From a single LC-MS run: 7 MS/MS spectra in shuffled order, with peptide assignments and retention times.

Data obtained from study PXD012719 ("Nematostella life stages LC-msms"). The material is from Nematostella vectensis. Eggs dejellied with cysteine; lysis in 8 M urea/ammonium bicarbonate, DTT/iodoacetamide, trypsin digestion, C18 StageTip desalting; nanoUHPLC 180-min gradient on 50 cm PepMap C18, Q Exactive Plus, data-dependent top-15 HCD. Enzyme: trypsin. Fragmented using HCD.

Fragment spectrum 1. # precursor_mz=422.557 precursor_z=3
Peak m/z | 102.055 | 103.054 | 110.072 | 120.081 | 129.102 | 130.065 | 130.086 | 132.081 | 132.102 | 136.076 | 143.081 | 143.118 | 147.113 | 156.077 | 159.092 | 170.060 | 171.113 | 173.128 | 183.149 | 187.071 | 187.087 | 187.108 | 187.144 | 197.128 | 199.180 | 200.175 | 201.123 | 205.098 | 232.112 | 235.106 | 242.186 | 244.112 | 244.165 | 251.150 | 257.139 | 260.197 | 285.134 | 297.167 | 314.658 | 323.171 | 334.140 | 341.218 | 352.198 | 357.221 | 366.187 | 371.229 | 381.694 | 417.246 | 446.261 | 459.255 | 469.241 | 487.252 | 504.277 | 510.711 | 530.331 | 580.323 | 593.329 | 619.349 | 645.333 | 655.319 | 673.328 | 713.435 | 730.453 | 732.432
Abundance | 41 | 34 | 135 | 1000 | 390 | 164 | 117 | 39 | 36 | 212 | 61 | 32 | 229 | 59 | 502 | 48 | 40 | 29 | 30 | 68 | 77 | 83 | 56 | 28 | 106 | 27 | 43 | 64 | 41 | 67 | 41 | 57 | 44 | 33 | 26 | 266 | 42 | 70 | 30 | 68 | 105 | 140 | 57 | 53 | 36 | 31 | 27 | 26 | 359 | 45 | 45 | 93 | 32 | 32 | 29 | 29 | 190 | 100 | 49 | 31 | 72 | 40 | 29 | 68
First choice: KVDGSWFGELK
Est. probability: 0.99
Could also be: none found
Fragment annotation: 120.081 [imm F]; 159.092 [imm W]; 129.102 [y1-18]; 446.261 [y4]; 260.197 [y2]; 147.113 [y1]; 593.329 [y5]; 130.086 [y1-17]; 334.140 [int FGE]; 487.252 [b5]; 673.328 [b6]; 297.167 [y5^2+]; 187.071 [int GE]; 205.098 [int FG]; 645.333 [a6]; 459.255 [a5]; 469.241 [b5-18]; 242.186 [y2-18]; 102.055 [imm E]; 655.319 [b6-18]; 371.229 [y3-18]; 200.175 [a2]; 381.694 [y6-17^2+]
RT: 77.5 min

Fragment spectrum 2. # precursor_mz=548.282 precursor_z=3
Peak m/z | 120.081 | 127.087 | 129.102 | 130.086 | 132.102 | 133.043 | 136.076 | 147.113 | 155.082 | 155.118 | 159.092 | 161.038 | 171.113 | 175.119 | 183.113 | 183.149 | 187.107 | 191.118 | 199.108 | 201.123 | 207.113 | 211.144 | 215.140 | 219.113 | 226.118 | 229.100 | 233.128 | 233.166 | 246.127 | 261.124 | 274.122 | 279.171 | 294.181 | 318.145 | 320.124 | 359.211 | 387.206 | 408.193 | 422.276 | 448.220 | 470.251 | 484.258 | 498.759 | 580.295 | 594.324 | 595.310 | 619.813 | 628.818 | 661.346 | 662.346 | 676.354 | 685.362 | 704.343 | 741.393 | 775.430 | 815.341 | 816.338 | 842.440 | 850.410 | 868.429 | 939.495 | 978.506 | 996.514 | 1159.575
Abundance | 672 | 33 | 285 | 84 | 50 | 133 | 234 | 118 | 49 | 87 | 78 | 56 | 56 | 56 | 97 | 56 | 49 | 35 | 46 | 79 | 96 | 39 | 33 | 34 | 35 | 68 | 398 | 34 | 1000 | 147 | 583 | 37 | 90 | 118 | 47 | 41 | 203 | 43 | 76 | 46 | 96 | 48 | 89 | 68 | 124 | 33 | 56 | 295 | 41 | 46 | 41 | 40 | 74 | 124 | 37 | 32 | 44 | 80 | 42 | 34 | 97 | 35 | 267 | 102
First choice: C[+57.0215]LIPYGPTFGDKFK
Est. probability: 0.99
Could also be: none found
Fragment annotation: 246.127 [a2]; 120.081 [imm F]; 274.122 [b2]; 233.128 [int PY-28]; 628.818 [y11^2+]; 129.102 [y1-18]; 996.514 [y9]; 136.076 [imm Y]; 387.206 [b3]; 261.124 [int PY]; 133.043 [a1]; 741.393 [y6]; 594.324 [y5]; 318.145 [int PYG]; 147.113 [y1]; 1159.575 [y10]; 939.495 [y8]; 470.251 [y8^2+]; 294.181 [y2]; 498.759 [y9^2+]; 130.086 [y1-17]; 842.440 [y7]; 422.276 [y3]; 704.343 [b6]; 580.295 [y10^2+]; 619.813 [y11-18^2+]; 183.149 [int IP-28]; 171.113 [int PT-28]; 155.082 [int GP]; 484.258 [b4]; 320.124 [int FGD]; 199.108 [int PT]; 448.220 [int FGDK]; 676.354 [y12-18^2+]; 359.211 [a3]; 685.362 [y12^2+]; 211.144 [int IP]; 978.506 [y9-18]; 127.087 [int GP-28]
RT: 90.9 min

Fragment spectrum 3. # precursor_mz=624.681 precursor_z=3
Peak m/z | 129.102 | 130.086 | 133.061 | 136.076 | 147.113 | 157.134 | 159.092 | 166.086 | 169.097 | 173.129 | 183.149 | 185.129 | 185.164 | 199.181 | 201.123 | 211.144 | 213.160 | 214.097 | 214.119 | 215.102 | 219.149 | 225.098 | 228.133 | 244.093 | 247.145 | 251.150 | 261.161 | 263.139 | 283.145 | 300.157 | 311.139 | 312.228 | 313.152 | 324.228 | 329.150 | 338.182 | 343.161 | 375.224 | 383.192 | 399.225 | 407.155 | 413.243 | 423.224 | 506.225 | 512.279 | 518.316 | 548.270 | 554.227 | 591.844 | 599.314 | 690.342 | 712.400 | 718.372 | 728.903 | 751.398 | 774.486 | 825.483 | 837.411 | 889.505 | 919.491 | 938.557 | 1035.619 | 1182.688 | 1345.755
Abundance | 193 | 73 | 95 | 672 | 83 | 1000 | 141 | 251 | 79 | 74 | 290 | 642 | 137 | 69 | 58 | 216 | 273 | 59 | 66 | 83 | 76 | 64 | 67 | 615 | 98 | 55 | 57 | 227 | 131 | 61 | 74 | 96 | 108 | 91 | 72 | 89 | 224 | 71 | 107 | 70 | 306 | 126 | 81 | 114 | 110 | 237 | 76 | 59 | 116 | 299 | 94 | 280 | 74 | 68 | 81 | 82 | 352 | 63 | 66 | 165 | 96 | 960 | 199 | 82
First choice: ALVDQYFPIIISHLDK
Est. probability: 0.99
Could also be: none found
Fragment annotation: 157.134 [a2]; 1035.619 [y9]; 136.076 [imm Y]; 185.129 [b2]; 244.093 [int DQ]; 825.483 [y7]; 407.155 [int DQY]; 599.314 [y5]; 183.149 [int PI-28]; 712.400 [y6]; 213.160 [int LV]; 518.316 [y9^2+]; 343.161 [int VDQ]; 211.144 [int PI]; 1182.688 [y10]; 129.102 [y1-18]; 185.164 [int LV-28]; 283.145 [int YF-28]; 413.243 [y7^2+]; 591.844 [y10^2+]; 506.225 [int VDQY]; 512.279 [y4]; 938.557 [y8]; 690.342 [b6]; 324.228 [int PII]; 338.182 [int ISH]; 215.102 [int VD]; 147.113 [y1]; 1345.755 [y11]; 311.139 [int YF]; 173.129 [int IS-28]; 130.086 [y1-17]; 375.224 [y3]; 399.225 [b4]; 728.903 [y12-17^2+]; 225.098 [int SH]; 837.411 [b7]; 300.157 [y5^2+]; 554.227 [int DQYF]; 201.123 [int IS]; 251.150 [int HL]
RT: 124.8 min

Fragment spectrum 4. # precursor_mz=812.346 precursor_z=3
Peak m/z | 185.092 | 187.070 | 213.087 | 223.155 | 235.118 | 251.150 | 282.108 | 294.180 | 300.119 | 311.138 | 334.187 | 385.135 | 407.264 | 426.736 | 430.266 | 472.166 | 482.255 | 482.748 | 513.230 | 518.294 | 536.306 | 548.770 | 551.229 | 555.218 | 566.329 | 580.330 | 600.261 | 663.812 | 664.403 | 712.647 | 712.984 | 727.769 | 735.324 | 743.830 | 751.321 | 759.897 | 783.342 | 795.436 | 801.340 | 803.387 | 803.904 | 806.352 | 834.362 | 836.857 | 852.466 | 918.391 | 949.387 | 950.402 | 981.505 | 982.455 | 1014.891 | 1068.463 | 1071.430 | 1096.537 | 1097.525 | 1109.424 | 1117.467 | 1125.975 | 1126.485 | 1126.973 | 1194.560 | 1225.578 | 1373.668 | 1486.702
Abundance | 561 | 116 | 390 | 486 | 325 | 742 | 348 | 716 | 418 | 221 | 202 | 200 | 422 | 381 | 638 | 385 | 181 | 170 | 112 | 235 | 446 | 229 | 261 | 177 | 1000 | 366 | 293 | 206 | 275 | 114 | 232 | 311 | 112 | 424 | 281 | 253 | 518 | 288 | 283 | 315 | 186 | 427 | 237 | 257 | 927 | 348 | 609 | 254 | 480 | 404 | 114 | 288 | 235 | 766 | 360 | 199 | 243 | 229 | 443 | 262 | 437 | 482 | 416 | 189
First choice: SPDGDKYADC[+57.0215]TEDEGMKELFK
Est. probability: 0.90
Could also be: none found
Fragment annotation: 852.466 [y7]; 1096.537 [y9]; 294.180 [y2]; 949.387 [b9]; 185.092 [b2]; 783.342 [y20^3+]; 1225.578 [y10]; 981.505 [y8]; 536.306 [y4]; 1126.485 [y19^2+ isotope]; 806.352 [precursor-18^3+]; 743.830 [y12^2+]; 407.264 [y3]; 300.119 [b3]; 982.455 [y16^2+]; 213.087 [int PD]; 472.166 [b5]; 426.736 [y7^2+]; 918.391 [y15^2+]; 282.108 [b3-18]; 727.769 [b13^2+]; 600.261 [b6]; 1068.463 [y18^2+]; 795.436 [y6]; 801.340 [y13^2+]; 664.403 [y5]; 836.857 [y14^2+]; 1117.467 [y19-17^2+]; 834.362 [b8]; 1071.430 [b19^2+]; 518.294 [y4-18]; 712.984 [y18^3+ isotope]; 1125.975 [y19^2+]; 548.770 [y9^2+]; 663.812 [y11^2+]; 385.135 [int PDGD]; 1109.424 [b10]; 482.255 [y8-18^2+]; 555.218 [b10^2+]; 482.748 [y8-17^2+]; 187.070 [int AD]; 712.647 [y18^3+]; 1014.891 [b18^2+]; 735.324 [y12-17^2+]; 513.230 [int PDGDK]
RT: 76.4 min

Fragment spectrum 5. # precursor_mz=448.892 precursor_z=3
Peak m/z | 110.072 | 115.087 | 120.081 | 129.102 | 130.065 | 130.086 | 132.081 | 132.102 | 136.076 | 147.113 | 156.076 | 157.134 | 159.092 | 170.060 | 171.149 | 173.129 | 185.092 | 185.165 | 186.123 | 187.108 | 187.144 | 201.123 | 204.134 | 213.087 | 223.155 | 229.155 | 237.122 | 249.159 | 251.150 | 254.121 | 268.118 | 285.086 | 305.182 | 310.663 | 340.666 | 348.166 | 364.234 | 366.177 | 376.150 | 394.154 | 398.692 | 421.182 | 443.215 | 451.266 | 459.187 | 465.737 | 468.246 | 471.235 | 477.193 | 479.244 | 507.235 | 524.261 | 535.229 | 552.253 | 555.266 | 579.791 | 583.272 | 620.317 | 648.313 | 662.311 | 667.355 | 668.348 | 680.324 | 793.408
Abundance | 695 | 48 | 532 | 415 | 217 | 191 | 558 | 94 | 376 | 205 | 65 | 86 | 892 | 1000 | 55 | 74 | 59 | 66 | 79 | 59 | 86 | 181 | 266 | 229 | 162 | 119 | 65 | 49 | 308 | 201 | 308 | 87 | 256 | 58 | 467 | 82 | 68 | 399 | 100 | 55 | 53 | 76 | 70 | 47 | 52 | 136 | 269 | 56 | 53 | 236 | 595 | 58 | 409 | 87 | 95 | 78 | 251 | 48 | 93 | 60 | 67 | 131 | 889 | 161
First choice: WDLHLPDYTGK
Est. probability: 0.99
Could also be: none found
Fragment annotation: 159.092 [imm W]; 680.324 [y6]; 110.072 [imm H]; 340.666 [y6^2+]; 129.102 [y1-18]; 366.177 [int DLH]; 136.076 [imm Y]; 251.150 [int LH]; 468.246 [y4]; 204.134 [y2]; 305.182 [y3]; 583.272 [y5]; 213.087 [int PD]; 147.113 [y1]; 130.086 [y1-17]; 223.155 [int LH-28]; 793.408 [y7]; 465.737 [y8^2+]; 376.150 [int PDY]; 552.253 [b4]; 186.123 [y2-18]; 579.791 [y10^2+]; 443.215 [precursor-17^3+]; 364.234 [int LHL]; 662.311 [y6-18]; 187.108 [y2-17]; 185.092 [int PD-28]; 524.261 [a4]
RT: 93.3 min

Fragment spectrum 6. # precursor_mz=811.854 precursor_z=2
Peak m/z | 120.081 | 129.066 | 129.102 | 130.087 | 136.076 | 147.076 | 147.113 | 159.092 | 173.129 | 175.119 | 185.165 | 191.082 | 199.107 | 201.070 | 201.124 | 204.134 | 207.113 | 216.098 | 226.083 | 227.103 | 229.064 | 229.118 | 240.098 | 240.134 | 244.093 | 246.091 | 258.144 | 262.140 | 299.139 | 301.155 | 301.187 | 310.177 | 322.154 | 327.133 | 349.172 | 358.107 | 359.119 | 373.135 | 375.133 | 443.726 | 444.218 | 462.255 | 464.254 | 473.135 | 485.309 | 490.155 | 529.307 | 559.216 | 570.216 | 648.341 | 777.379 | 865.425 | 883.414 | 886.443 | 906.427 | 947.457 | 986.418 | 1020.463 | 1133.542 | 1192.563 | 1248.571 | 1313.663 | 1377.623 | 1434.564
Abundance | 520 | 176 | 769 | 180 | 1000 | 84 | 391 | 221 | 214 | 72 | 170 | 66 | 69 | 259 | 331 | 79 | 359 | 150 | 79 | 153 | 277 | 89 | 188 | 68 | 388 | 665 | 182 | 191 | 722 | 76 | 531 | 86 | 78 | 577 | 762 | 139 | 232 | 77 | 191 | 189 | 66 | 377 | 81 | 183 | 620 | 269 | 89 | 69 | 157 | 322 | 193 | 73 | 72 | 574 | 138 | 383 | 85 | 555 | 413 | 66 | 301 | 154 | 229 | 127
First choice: MNEDINEEWISDK
Est. probability: 0.99
Could also be: none found
Fragment annotation: 129.102 [y1-18]; 349.172 [y3]; 246.091 [b2]; 1020.463 [y8]; 1133.542 [y9]; 147.113 [y1]; 462.255 [y4]; 648.341 [y5]; 1248.571 [y10]; 229.064 [b2-17]; 490.155 [b4]; 359.119 [int NED]; 1377.623 [y11]; 159.092 [imm W]; 777.379 [y6]; 375.133 [b3]; 262.140 [y2]; 473.135 [b4-17]; 130.087 [y1-17]; 358.107 [b3-17]; 906.427 [y7]; 373.135 [int NEE]; 559.216 [int NEEW]
RT: 82.5 min

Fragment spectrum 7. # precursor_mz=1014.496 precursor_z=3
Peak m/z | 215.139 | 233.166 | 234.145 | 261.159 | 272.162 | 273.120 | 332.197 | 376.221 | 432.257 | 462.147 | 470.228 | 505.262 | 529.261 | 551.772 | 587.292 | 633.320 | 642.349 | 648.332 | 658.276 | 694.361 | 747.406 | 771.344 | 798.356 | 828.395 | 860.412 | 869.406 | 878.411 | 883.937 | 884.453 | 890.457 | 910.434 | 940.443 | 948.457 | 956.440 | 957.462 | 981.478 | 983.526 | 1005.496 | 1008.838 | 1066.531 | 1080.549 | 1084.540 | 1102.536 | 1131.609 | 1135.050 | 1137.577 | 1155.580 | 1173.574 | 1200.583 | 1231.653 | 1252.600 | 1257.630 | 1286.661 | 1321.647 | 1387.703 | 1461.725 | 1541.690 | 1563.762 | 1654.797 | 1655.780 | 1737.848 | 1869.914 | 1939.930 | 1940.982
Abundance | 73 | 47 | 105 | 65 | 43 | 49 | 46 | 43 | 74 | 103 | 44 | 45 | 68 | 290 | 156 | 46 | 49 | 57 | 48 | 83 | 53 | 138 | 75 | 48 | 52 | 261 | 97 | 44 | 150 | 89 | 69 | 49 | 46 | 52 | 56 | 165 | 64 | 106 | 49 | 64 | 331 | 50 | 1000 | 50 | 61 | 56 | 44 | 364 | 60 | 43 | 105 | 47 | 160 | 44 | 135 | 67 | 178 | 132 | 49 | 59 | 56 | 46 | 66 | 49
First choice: SLAQEIMHAVGDSSDITLAPDEKQEAASK
Est. probability: 0.99
Could also be: none found
Fragment annotation: 1102.536 [y10]; 1173.574 [y11]; 1080.549 [b10]; 551.772 [y10^2+]; 869.406 [b17-18^2+]; 1541.690 [b15]; 981.478 [b9]; 1286.661 [y12]; 587.292 [y11^2+]; 771.344 [b15^2+]; 1387.703 [y13]; 1005.496 [y9]; 1252.600 [b12]; 234.145 [y2]; 878.411 [b17^2+]; 890.457 [y8]; 694.361 [y13^2+]; 215.139 [int IT]; 910.434 [b8]; 529.261 [b5]; 1939.930 [b19]; 1066.531 [y21^2+]; 1135.050 [y22^2+]; 1200.583 [y23^2+]; 1137.577 [b11]; 1084.540 [y10-18]; 1008.838 [precursor-17^3+]; 642.349 [b6]; 1654.797 [b16]; 633.320 [y6]; 505.262 [y5]; 1321.647 [y25^2+]; 470.228 [int PDEK]; 1155.580 [y11-18]; 376.221 [y4]; 272.162 [b3]
RT: 108.9 min